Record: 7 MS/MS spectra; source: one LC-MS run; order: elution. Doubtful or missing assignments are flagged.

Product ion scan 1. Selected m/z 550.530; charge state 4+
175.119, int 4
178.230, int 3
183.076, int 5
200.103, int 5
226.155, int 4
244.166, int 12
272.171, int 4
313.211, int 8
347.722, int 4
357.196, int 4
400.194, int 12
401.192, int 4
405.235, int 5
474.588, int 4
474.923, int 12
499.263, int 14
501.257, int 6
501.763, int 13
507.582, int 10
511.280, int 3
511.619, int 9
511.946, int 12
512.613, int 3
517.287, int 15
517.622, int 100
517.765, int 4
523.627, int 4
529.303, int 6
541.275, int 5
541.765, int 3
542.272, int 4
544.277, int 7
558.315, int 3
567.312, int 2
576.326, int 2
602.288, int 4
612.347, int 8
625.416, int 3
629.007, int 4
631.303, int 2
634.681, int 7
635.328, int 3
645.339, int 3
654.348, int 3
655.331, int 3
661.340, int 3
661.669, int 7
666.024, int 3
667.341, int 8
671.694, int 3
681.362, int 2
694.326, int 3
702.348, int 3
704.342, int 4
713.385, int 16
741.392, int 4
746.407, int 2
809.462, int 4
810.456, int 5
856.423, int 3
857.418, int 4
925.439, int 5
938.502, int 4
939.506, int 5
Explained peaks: 183.08: b2-17 | 200.10: b2 | 226.16: y2-18 | 244.17: y2 | 357.20: y7^2 | 511.28: y5-18 | 517.77: y10-98^2 | 529.30: y5 | 667.34: y18^3 | 713.39: y7 | 741.39: b7 | 939.51: b9
Best match: AQGQIRSPTKTHT(ph)PSPTSPK
Confidence: 0.65
Competing matches: AQGQIRSPTKT(ph)HTPSPTSPK (confidence 0.20)
Protein match: Adenylyl cyclase-associated protein 2 (Cap2, Q9CYT6)

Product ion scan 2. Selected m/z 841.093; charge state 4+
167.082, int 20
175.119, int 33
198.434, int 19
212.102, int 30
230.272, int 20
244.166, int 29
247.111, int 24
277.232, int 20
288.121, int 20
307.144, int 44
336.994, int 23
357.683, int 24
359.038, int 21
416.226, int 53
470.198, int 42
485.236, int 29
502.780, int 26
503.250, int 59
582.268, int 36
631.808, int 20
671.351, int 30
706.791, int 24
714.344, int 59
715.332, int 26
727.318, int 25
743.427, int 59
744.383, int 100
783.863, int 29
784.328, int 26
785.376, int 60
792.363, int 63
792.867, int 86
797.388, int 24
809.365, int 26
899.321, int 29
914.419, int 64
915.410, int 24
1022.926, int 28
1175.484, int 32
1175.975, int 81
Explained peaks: 288.12: internal-AES | 307.14: y2 | 470.20: y7-18^2 | 485.24: b5-18 | 503.25: b5 | 582.27: y4 | 714.34: b7 | 785.38: b8 | 914.42: b9 | 1175.48: y21-98^2
Best match: KAESSPNAEPSDEGNSREHS(ph)AGSC(cam)TNFQC(cam)K
Confidence: 0.20
Competing matches: KAESSPNAEPSDEGNSREHSAGS(ph)C(cam)TNFQC(cam)K (confidence 0.10); KAESSPNAEPSDEGNSREHSAGSC(cam)T(ph)NFQC(cam)K (confidence 0.10); KAESSPNAEPSDEGNS(ph)REHSAGSC(cam)TNFQC(cam)K (confidence 0.05)

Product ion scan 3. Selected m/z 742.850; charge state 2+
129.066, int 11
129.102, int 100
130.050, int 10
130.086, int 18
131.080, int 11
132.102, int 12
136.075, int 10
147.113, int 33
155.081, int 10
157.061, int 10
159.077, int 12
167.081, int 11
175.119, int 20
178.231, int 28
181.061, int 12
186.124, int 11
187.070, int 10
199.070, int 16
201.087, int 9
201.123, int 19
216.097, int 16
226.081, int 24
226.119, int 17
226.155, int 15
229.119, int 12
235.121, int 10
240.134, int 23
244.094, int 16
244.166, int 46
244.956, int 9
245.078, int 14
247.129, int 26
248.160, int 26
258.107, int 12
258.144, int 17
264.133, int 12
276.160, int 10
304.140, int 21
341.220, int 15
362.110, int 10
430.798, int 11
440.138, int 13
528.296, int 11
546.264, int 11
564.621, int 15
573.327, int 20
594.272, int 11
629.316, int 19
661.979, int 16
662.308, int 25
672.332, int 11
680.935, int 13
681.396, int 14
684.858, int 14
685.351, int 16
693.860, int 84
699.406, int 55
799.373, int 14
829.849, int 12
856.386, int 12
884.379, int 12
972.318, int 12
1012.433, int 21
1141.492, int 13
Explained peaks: 129.10: y1-18 | 130.09: y1-17 | 147.11: y1 | 240.13: b2-18 | 248.16: y2 | 258.14: b2 | 573.33: y5 | 693.86: prec-98^2 | 1012.43: y8
Best match: KESKEET(ph)PEVTK
Confidence: 0.85
Competing matches: KES(ph)KEETPEVTK (confidence 0.05)
Protein match: Microtubule-associated protein 1B (Map1b, P14873)

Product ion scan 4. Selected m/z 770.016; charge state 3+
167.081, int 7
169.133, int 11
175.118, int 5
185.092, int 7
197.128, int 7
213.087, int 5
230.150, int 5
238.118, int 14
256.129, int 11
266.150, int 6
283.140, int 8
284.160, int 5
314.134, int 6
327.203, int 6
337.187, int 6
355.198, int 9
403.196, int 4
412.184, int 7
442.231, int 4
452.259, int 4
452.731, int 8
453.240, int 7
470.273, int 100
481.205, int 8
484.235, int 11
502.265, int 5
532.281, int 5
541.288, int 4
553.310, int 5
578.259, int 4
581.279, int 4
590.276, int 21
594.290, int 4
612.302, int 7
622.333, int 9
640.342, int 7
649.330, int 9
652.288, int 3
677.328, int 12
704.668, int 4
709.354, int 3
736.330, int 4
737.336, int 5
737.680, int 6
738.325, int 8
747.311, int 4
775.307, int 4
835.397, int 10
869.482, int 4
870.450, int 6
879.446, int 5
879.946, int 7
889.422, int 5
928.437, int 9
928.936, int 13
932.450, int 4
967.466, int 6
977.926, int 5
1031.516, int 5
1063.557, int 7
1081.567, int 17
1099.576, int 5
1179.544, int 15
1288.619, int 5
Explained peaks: 167.08: internal-PS-18 | 169.13: a2 | 175.12: y1 | 185.09: internal-PS | 197.13: b2 | 213.09: internal-PD | 230.15: internal-TK | 238.12: internal-PSA-18 | 256.13: internal-PSA | 266.15: b3-18 | 283.14: internal-PGQ | 284.16: b3 | 314.13: internal-PDT | 327.20: a4 | 337.19: b4-18 | 355.20: b4 | 412.18: internal-PGQE | 442.23: internal-PDTK | 452.26: b5 | 453.24: y4-17 | 470.27: y4 | 484.24: y8^2 | 541.29: y10-98^2 | 553.31: y5-98 | 581.28: y10-18^2 | 590.28: y10^2 | 640.34: y6-98 | 738.33: y6 | 835.40: b9-98 | 869.48: y8-98 | 928.44: y17-98^2 | 928.94: y17-98^2 13C | 932.45: b10-98 | 967.47: y8 | 1031.52: b11-98 | 1081.57: y10-98 | 1179.54: y10
Best match: VPSAPGQES(ph)PVPDTKST(ph)PPTR
Confidence: 0.90
Competing matches: VPSAPGQES(ph)PVPDTKS(ph)TPPTR (confidence 0.10)
Protein match: Microtubule-associated protein 1A (Map1a, Q9QYR6)

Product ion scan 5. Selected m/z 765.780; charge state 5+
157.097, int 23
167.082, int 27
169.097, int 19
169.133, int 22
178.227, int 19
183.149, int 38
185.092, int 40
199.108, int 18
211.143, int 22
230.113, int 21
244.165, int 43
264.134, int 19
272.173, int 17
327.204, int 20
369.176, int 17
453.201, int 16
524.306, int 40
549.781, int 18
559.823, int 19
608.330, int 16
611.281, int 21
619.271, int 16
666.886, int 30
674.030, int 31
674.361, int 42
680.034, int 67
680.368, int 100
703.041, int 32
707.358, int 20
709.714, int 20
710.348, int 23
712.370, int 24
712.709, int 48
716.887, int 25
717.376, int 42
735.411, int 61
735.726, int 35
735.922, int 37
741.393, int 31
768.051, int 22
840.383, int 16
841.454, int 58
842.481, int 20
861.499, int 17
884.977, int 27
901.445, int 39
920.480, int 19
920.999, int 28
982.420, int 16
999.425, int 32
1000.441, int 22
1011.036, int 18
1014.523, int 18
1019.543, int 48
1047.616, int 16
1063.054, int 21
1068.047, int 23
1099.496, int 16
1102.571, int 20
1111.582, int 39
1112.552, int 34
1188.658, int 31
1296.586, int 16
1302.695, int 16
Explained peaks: 272.17: y2 | 524.31: y10^2 | 559.82: y11^2 | 666.89: y13^2 | 735.41: y14^2 | 861.50: y8-18 | 1047.62: y10 | 1102.57: y22-17^2 | 1296.59: b12-98
Best match: IAKT(ph)PS(ph)PPEEPSPLPSPTASPNHTLAPASPAPVRPR
Confidence: 0.15
Competing matches: IAKTPS(ph)PPEEPSPLPSPTAS(ph)PNHTLAPASPAPVRPR (confidence 0.10); IAKTPS(ph)PPEEPS(ph)PLPSPTASPNHTLAPASPAPVRPR (confidence 0.10); IAKTPS(ph)PPEEPSPLPS(ph)PTASPNHTLAPASPAPVRPR (confidence 0.05)

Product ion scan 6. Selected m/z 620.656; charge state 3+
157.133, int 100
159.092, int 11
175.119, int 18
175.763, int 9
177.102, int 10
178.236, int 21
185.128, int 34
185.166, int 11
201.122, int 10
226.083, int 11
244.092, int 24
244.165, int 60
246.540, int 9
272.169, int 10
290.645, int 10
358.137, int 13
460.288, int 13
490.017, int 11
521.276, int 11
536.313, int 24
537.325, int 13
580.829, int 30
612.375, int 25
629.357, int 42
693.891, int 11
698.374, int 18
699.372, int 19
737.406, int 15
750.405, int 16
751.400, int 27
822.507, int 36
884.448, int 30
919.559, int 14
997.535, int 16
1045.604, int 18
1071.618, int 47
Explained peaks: 157.13: a2 | 185.13: b2 | 244.17: y2 | 460.29: y9^2 | 612.38: y6 | 822.51: y8 | 919.56: y9
Best match: ALSSGGSITS(ph)PPLSPALPK
Confidence: 0.40
Competing matches: ALSSGGS(ph)ITSPPLSPALPK (confidence 0.15); ALS(ph)SGGSITSPPLSPALPK (confidence 0.10); ALSS(ph)GGSITSPPLSPALPK (confidence 0.10)

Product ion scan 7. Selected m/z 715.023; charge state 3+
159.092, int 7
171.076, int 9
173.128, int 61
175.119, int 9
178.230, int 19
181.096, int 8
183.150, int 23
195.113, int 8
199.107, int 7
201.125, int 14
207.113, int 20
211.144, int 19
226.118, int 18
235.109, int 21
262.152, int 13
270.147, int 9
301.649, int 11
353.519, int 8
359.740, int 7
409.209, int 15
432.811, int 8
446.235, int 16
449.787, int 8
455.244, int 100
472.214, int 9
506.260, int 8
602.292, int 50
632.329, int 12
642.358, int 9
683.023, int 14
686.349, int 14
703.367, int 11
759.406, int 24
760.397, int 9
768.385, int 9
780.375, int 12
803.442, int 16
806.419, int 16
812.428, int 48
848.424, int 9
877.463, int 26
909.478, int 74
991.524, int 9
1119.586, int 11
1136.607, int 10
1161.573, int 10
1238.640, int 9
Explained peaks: 173.13: internal-TV-28 | 175.12: y1 | 181.10: internal-PT-18 | 183.15: internal-PL-28 | 195.11: internal-PP | 199.11: internal-PT | 201.13: internal-TV | 207.11: a2 | 211.14: internal-PL | 235.11: b2 | 262.15: y2 | 301.65: y5^2 | 446.24: y8-18^2 | 455.24: y8^2 | 602.29: y5 | 812.43: y7 | 909.48: y8 | 991.52: y9-17 | 1136.61: b11-98
Best match: AYVPLES(ph)PPTVPPLPNESR
Confidence: 0.70
Competing matches: AYVPLESPPT(ph)VPPLPNESR (confidence 0.15)
Protein match: Pleckstrin homology domain-containing family A member 6 (Plekha6, Q7TQG1)

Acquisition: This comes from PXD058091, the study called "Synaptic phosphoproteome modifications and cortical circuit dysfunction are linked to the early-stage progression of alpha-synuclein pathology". Taxon: Mus musculus. Conditions of this sample: strain: C57; material: sensorimotor cortex homogenate; treatment: monomeric alpha-synuclein (control); time: 3 months post-injection; extract: phosphopeptide enrichment (PolyMAC). The protein sample was treated with trypsin for digestion. Spectra were acquired by HCD fragmentation; the instrument was Orbitrap Fusion Lumos.